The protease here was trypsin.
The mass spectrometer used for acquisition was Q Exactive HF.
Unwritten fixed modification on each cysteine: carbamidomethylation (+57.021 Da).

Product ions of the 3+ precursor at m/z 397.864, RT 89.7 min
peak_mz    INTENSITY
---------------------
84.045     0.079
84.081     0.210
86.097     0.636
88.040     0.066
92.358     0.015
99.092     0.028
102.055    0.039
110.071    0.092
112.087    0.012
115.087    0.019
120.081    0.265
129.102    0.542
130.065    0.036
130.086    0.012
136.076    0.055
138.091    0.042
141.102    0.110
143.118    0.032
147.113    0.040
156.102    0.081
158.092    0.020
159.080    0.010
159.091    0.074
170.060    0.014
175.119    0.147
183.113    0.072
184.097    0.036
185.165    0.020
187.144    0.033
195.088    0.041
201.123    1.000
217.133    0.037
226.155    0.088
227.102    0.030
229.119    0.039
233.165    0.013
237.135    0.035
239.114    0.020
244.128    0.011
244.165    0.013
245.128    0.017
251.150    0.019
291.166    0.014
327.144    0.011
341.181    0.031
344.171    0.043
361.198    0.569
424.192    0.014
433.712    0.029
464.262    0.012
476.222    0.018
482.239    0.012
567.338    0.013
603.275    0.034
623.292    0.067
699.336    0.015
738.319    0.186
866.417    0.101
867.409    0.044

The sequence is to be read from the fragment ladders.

Given a precursor m/z of 397.864 and a charge of 3+, the neutral mass equals 1190.570 Da.

We read the y series from the C-terminus, starting from water plus a proton (19.018):
y1 175.119: +156.101 = R
y2 361.198: +186.079 = W
y3 476.222: +115.024 = D
y4 623.292: +147.070 = F
y5 738.319: +115.027 = D
y6 866.417: +128.098 = K
Difference between MH+ and the last y ion: 325.16 = an open gap

That gives <325.16>KDFDWR; these steps do not settle the rest.

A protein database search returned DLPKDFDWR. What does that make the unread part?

325.16: DLP, 325.164 by calculation
Its calculated mass is 1190.572 Da, and the precursor gives 1190.570.

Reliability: 0.99
Assignments: 84.081 [immonium K-17] | 86.097 [immonium L/I] | 88.040 [a1] | 112.087 [immonium R-17] | 120.081 [immonium F] | 158.092 [y1-17] | 159.091 [immonium W] | 175.119 [y1] | 201.123 [a2] | 226.155 [PK internal] | 229.119 [b2] | 244.128 [KD internal] | 341.181 [PKD internal] | 344.171 [y2-17] | 361.198 [y2] | 433.712 [y6(2+)] | 476.222 [y3] | 482.239 [y7(2+)] | 603.275 [PKDFD internal] | 623.292 [y4] | 699.336 [b6-17] | 738.319 [y5] | 866.417 [y6]